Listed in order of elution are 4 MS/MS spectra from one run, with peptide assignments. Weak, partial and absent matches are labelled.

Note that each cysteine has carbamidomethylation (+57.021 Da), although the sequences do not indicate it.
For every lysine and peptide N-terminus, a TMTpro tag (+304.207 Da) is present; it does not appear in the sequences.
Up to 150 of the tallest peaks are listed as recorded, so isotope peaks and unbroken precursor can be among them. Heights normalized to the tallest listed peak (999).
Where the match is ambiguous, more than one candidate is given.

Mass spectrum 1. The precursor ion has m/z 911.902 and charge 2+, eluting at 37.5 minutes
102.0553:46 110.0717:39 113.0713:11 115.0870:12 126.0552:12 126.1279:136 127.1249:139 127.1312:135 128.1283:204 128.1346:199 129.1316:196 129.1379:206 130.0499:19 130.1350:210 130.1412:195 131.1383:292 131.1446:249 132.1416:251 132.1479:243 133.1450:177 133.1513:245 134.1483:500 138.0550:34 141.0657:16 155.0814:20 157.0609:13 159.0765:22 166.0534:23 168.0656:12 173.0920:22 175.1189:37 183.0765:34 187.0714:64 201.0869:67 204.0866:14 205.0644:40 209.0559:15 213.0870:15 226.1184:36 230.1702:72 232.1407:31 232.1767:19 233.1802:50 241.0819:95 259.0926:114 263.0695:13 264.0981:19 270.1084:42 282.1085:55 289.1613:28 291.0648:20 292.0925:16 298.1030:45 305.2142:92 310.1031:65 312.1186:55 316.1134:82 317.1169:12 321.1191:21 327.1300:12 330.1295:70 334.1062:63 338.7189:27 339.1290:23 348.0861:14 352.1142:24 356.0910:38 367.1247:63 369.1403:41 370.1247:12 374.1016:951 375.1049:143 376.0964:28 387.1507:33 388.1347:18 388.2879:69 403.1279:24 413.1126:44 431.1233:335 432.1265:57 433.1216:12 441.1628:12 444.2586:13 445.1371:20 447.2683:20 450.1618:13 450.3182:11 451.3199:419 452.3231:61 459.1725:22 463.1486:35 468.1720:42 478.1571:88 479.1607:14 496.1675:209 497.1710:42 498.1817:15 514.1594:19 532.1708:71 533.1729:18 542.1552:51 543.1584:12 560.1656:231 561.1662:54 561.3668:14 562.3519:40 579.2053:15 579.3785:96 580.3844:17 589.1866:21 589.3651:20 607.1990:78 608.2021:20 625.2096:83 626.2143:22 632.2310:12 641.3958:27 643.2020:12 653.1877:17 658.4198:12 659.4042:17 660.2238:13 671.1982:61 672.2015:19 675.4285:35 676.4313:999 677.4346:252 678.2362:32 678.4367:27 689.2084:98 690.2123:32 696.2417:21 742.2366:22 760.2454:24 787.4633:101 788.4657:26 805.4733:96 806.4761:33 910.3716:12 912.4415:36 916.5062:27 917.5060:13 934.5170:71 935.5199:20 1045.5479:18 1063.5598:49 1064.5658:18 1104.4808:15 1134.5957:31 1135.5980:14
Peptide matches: unidentified
Precursor neutral mass: 1821.789 Da

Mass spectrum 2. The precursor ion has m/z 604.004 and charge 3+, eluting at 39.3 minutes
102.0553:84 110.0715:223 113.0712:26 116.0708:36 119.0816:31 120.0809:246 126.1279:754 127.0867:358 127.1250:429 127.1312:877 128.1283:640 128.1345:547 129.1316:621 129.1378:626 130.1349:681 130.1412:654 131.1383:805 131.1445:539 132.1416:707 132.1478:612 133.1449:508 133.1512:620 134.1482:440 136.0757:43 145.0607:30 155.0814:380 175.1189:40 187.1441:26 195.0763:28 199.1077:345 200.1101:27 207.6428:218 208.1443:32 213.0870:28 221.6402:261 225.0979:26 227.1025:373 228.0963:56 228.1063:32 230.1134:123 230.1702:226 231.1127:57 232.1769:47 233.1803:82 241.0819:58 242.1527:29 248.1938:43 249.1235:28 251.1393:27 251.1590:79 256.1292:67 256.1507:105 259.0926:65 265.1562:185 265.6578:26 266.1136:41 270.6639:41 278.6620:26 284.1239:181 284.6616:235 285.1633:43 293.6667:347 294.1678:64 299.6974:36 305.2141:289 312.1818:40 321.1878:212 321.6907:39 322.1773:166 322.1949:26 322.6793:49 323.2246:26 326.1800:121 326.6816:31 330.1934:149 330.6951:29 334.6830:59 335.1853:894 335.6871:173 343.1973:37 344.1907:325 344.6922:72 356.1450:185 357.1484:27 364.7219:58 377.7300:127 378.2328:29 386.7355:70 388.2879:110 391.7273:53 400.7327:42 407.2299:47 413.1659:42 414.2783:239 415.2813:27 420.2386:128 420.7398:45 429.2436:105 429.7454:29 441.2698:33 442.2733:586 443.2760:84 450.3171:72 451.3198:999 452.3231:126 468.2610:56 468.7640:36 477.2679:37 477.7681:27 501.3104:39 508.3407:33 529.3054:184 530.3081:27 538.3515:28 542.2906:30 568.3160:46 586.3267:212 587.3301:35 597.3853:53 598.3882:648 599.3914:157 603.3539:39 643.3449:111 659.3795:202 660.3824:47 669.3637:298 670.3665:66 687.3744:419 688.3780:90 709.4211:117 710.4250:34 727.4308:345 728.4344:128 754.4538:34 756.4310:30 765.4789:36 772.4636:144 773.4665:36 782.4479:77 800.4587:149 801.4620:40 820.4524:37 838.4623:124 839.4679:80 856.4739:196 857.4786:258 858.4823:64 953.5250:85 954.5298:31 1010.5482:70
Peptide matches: not identified
Precursor neutral mass: 1808.990 Da

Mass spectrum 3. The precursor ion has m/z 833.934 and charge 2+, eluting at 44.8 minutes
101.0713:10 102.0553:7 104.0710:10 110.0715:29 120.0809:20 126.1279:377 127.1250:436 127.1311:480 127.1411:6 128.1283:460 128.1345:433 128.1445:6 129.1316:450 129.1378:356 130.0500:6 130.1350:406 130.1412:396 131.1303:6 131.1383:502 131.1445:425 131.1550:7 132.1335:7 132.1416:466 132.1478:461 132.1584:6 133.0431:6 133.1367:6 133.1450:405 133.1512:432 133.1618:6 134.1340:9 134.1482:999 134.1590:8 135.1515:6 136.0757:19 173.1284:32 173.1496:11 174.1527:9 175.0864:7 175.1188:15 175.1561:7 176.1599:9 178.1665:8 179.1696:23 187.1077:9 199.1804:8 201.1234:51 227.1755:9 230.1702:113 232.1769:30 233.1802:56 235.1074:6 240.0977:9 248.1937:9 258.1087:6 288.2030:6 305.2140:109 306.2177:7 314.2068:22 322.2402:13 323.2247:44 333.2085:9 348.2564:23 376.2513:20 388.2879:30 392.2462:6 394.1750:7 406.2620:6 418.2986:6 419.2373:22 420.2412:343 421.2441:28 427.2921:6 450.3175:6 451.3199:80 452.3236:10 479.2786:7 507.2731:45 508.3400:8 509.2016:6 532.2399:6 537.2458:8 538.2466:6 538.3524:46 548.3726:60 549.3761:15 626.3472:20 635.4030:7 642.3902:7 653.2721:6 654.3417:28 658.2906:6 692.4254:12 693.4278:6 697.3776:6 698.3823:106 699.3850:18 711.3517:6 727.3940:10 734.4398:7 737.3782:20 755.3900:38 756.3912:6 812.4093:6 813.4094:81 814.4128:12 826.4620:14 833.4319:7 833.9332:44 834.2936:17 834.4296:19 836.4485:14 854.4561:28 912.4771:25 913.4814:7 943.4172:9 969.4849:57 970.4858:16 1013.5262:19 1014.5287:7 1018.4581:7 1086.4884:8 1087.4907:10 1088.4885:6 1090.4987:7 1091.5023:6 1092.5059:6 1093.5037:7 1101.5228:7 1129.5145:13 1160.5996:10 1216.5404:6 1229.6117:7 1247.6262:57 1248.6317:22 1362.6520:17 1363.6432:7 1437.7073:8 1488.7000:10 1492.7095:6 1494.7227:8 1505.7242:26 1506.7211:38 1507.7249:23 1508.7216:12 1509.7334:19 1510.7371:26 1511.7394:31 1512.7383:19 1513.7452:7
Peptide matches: {"SPHLDDCSK": "40%"}
Precursor neutral mass: 1665.853 Da
Explained peaks: 134.1482 [reporter], 131.1383 [reporter], 127.1311 [reporter], 132.1416 [reporter], 132.1478 [reporter], 128.1283 [reporter], 129.1316 [reporter], 127.1250 [reporter], 128.1345 [reporter], 133.1512 [reporter], 131.1445 [reporter], 130.1350 [reporter], 133.1450 [reporter], 130.1412 [reporter], 126.1279 [reporter], 129.1378 [reporter], 305.2140 [intact tag], 698.3823 [y3], 813.4094 [y4], 451.3199 [y1], 969.4849 [b6], 538.3524 [y2], 833.9332 [p 2+], 110.0715 [imm. H], 854.4561 [b5], 626.3472 [b3], 834.4296 [p 2+ 13C], 699.3850 [y3 13C], 970.4858 [b6 13C], 836.4485 [b5-H2O], 1129.5145 [b7], 814.4128 [y4 13C], 452.3236 [y1 13C], 134.1590 [reporter], 132.1335 [reporter], 306.2177 [intact tag 13C], 1101.5228 [a7], 131.1303 [reporter], 1216.5404 [b8], 133.1367 [reporter], 135.1515 [reporter], 133.0431 [imm. C(cam)], 392.2462 [b1]

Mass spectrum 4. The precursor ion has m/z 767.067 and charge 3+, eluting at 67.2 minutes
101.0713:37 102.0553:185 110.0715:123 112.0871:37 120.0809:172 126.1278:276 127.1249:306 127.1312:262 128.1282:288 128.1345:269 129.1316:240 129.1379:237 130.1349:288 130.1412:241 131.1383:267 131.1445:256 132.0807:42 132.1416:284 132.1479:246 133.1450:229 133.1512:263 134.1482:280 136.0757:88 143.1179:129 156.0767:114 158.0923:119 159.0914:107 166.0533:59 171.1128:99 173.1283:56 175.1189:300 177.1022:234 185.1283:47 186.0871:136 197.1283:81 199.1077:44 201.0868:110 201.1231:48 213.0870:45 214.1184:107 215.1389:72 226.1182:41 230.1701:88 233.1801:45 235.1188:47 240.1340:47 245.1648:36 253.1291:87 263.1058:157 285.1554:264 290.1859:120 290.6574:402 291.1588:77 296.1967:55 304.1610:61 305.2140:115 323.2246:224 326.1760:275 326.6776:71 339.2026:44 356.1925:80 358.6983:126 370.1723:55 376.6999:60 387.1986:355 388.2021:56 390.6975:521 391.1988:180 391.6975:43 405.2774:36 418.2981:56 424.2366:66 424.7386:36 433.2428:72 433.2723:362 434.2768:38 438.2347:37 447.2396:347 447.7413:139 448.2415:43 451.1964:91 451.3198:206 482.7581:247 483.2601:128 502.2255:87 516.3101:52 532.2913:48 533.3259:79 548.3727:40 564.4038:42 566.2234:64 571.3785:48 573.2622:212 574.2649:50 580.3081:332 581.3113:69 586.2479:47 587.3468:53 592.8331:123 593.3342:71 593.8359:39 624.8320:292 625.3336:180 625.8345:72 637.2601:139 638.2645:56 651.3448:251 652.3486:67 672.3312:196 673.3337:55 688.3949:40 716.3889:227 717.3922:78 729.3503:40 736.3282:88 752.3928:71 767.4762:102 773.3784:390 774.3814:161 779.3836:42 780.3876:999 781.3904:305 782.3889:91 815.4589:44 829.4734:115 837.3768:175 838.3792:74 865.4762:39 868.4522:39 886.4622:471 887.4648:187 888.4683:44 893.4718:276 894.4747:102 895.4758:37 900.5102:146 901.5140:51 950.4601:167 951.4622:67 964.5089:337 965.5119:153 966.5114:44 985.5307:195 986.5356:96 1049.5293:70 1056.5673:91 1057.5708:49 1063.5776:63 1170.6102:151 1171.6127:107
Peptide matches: no peptide assigned
Precursor neutral mass: 2298.179 Da

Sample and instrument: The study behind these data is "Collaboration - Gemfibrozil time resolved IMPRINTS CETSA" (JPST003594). Source organism: Homo sapiens. Time-resolved IMPRINTS-CETSA (thermal shift proteomics) study of PC3 prostate cancer cells treated with 1 mM gemfibrozil, to find proteins whose thermal stability changes over time after treatment. DMSO control and four treatment times (30 min, 2 h, 6 h, 12 h) in three biological replicates were TMT16-multiplexed per heating temperature and fractionated before LC-MS. Recorded for this sample: strain: PC3; fraction: 8. Digestion enzyme: trypsin. MS2 spectra: HCD, acquired on Q Exactive.